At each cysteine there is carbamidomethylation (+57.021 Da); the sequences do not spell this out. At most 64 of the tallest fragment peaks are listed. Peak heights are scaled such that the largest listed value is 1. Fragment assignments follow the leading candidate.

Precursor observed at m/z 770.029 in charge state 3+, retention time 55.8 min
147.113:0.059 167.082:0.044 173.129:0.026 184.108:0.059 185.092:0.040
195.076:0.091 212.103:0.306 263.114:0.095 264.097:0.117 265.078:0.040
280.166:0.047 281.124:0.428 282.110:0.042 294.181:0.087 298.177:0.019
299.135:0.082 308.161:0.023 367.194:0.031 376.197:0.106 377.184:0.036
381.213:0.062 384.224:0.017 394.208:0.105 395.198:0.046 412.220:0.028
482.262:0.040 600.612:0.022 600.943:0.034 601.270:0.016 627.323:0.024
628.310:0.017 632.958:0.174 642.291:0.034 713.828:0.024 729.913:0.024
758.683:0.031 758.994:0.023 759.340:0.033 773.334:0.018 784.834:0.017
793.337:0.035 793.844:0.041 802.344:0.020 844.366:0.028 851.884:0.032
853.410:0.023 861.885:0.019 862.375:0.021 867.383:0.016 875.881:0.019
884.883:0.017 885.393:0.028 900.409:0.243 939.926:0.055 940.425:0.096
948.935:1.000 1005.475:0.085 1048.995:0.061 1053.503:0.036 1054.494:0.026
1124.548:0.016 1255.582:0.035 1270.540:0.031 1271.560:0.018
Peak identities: 147.113 [y1] | 294.181 [y2] | 381.213 [y3] | 482.262 [y4] | 642.291 [y5] | 773.334 [y6] | 844.366 [y7] | 1270.540 [y11] | 713.828 [y12^2] | 851.884 [y14^2] | 900.409 [y15^2] | 948.935 [y16^2] | 1005.475 [y17^2] | 1048.995 [y18^2] | 212.103 [b2] | 299.135 [b3] | 412.220 [b4] | 939.926 [y16-H2O^2] | 940.425 [y16-NH3^2] | 195.076 [b2-NH3] | 281.124 [b3-H2O] | 282.110 [b3-NH3] | 394.208 [b4-H2O] | 184.108 [a2] | 384.224 [a4] | 167.082 [int. PS-H2O] | 185.092 [int. PS] | 280.166 [int. PSL-H2O] | 298.177 [int. PSL] | 627.323 [int. PPFER]
Best candidate: NPSLPPFERPEAEAMCTSFK
Match confidence: very high
Other contenders: none close
PTMs: only the fixed ones
Molecular formula: C101H154N26O32S2
Monoisotopic mass: 2307.0664 Da
Matched intensity: 72%
From protein: Albumin (Alb, P07724)
Residues: 133-152
Organism: Mus musculus
Termini: one end was not made by the enzyme
Stretches of unproven order: N1-P2, F7-E8, P10-E13

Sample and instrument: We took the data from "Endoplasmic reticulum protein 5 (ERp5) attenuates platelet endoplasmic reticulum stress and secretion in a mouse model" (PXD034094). The biological source of the sample is Mus musculus. Protease used: trypsin. MS instrument: Q Exactive HF | fragmentation: HCD.